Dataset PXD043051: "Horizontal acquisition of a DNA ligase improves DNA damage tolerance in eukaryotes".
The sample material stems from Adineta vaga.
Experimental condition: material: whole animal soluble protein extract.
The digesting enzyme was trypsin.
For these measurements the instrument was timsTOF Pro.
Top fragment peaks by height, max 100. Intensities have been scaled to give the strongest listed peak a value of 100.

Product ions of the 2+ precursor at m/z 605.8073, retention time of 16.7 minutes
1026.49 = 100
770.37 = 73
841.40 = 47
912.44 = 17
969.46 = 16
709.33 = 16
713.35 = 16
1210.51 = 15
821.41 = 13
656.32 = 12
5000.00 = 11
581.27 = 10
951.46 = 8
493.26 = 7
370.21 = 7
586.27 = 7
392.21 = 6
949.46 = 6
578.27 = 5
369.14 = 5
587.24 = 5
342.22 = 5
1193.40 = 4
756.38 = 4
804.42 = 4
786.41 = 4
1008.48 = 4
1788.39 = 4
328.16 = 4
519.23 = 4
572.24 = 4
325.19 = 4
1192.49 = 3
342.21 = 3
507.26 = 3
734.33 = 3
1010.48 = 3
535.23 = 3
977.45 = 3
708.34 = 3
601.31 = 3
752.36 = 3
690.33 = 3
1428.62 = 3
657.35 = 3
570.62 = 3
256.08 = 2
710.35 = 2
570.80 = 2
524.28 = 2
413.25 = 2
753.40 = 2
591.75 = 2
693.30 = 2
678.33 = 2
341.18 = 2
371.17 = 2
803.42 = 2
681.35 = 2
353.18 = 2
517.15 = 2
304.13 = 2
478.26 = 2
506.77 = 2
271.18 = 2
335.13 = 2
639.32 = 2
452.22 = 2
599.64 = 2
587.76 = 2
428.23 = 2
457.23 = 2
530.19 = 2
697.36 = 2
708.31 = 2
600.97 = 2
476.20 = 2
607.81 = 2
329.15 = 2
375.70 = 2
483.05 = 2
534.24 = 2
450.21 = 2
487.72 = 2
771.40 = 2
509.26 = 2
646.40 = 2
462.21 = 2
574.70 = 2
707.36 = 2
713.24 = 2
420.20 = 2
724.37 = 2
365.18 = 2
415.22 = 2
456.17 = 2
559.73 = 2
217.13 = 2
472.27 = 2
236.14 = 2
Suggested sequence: ALGGAAGGYTTGSK (99%)
Formula: C51H83N15O19; Monoisotopic mass: 1209.5990 Da; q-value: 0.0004; Stretches of unproven order: A1-L2, T11-K14
Fragment annotation: 342.22 -> a_5, 370.21 -> b_5, 392.21 -> y_4, 493.26 -> y_5, 656.32 -> y_6, 713.35 -> y_7, 752.36 -> y_8-H2O, 770.37 -> y_8, 841.40 -> y_9, 912.44 -> y_10, 969.46 -> y_11, 1008.48 -> y_12-H2O, 1026.49 -> y_12